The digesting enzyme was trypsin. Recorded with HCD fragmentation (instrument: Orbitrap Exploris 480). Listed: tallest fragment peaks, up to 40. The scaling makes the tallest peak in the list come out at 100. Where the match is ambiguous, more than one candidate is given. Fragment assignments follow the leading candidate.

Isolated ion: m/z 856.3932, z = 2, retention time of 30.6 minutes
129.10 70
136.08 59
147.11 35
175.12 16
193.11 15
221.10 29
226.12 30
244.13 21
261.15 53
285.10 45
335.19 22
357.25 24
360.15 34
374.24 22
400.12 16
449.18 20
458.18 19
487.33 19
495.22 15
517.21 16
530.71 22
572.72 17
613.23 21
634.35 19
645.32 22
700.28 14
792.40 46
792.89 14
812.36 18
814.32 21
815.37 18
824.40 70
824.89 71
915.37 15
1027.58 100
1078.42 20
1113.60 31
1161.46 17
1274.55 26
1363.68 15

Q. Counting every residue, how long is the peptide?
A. The peptide has 15 residues.

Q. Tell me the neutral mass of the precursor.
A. The expression (m/z − 1.00728) × 2 evaluates to 1710.772 Da.

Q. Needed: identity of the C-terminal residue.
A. Lysine (K).

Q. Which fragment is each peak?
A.
129.10 y1-H2O
136.08 Y immonium
147.11 y1
221.10 b2-CH4SO
244.13 y2-NH3
261.15 y2
285.10 b2
374.24 y3
400.12 b3
449.18 b9-H2O 2+
458.18 b9 2+
487.33 y4
530.71 b10-H2O 2+
613.23 b11 2+
634.35 y5
700.28 b7
814.32 b8
824.40 precursor-CH4SO 2+
915.37 b9
1078.42 b10
1161.46 b11-CH4SO
1363.68 y13-CH4SO

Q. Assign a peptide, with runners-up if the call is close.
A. HM[Oxidation]DGSGVNTYM[Oxidation]LINK
Reliability: confident
Not ruled out: nothing close